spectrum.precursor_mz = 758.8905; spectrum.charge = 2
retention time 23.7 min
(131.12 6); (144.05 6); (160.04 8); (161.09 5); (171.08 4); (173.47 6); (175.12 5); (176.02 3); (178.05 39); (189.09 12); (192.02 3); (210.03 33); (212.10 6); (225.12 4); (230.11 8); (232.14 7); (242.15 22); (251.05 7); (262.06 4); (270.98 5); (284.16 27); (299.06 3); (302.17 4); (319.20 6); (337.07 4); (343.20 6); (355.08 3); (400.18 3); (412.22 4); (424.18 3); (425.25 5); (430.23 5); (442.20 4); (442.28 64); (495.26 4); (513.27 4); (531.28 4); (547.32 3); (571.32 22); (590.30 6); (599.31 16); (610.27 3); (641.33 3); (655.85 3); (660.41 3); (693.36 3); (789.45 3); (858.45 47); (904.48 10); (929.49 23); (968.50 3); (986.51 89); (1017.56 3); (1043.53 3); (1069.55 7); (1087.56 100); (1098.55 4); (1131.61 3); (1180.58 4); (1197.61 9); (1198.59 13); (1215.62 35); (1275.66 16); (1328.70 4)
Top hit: STIQTGATWEPLGR 99%
PTMs: none
Formula: C66H105N19O22
Calculated mass: 1515.7682 Da
Error: -1.1 ppm
Explained intensity: 72%
Cleavages seen: 10 of 13
Peak identities:
161.09: a2
171.08: b2-H2O
175.12: y1
189.09: b2
212.10: int. QT-H2O
230.11: int. QT
232.14: y2
242.15: int. IQ
284.16: b3-H2O
302.17: b3
343.20: int. TIQ
412.22: b4-H2O
425.25: y4-NH3
430.23: b4
442.28: y4
513.27: b5-H2O
531.28: b5
571.32: y5
599.31: y11-H2O++
641.33: b7-H2O
655.85: y12-H2O++
858.45: y7
929.49: y8
968.50: y9-H2O
986.51: y9
1069.55: y10-H2O
1087.56: y10
1197.61: y11-H2O
1198.59: y11-NH3
1215.62: y11
1328.70: y12

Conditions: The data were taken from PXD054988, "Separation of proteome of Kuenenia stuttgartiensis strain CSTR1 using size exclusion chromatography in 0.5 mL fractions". The sample comes from Candidatus Kuenenia stuttgartensis. Sample conditions: run type: fraction series; strain: CSTR1; material: cell extract; extract: size exclusion fraction F18 (0.5 mL); fraction: F18. Protease: trypsin. These are HCD spectra acquired on Orbitrap Fusion.